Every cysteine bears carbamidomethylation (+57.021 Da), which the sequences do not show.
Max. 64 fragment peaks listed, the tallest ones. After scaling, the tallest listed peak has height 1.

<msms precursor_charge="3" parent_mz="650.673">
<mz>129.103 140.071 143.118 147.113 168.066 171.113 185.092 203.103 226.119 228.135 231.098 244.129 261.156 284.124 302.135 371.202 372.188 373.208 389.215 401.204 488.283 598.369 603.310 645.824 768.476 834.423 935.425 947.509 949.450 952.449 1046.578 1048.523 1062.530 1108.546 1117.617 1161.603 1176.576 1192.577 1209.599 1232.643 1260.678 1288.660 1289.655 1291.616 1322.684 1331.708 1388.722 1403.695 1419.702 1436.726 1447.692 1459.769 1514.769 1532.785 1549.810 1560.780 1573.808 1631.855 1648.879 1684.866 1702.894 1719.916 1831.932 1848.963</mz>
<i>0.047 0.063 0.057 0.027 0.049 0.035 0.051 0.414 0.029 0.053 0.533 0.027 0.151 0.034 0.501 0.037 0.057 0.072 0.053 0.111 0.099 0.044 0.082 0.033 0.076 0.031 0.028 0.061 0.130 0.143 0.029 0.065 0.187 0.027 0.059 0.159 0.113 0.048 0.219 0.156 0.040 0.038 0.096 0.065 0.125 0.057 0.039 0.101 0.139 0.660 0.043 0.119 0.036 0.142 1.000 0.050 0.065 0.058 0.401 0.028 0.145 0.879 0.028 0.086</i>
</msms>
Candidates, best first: {"TEAVINITRPHDDVQNK": "99%"}
PTMs: none
Explained intensity: 76%
Bond coverage: 14 of 16
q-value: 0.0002
Precursor neutral mass: 1948.997 Da
Order not shown by the fragments: P10-D12
Peak labels: 129.103 is y1-H2O, 143.118 is internal-AV-CO, 147.113 is y1, 171.113 is internal-AV, 203.103 is a2, 228.135 is internal-IN, 231.098 is b2, 244.129 is y2-NH3, 261.156 is y2, 284.124 is b3-H2O, 302.135 is b3, 371.202 is y3-H2O, 372.188 is y3-NH3, 373.208 is a4, 389.215 is y3, 401.204 is b4, 488.283 is y4, 603.310 is y5, 935.425 is y8-NH3, 952.449 is y8, 1108.546 is y9, 1192.577 is y10-NH3, 1209.599 is y10, 1322.684 is y11, 1419.702 is y12-NH3, 1436.726 is y12, 1532.785 is y13-NH3, 1549.810 is y13, 1631.855 is y14-NH3, 1648.879 is y14, 1702.894 is y15-NH3, 1719.916 is y15, 1831.932 is y16-NH3, 1848.963 is y16

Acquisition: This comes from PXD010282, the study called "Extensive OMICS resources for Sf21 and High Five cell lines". Organisms in this study: Spodoptera frugiperda and Trichoplusia ni. The sample: strain: High Five; material: cells; extract: tryptic peptides, high pH reversed-phase prefractionated; method: MaxQuant Andromeda peak list, HCD FTMS. Proteolysis: trypsin. Charge deconvolution was applied to those fragments whose charge was readable.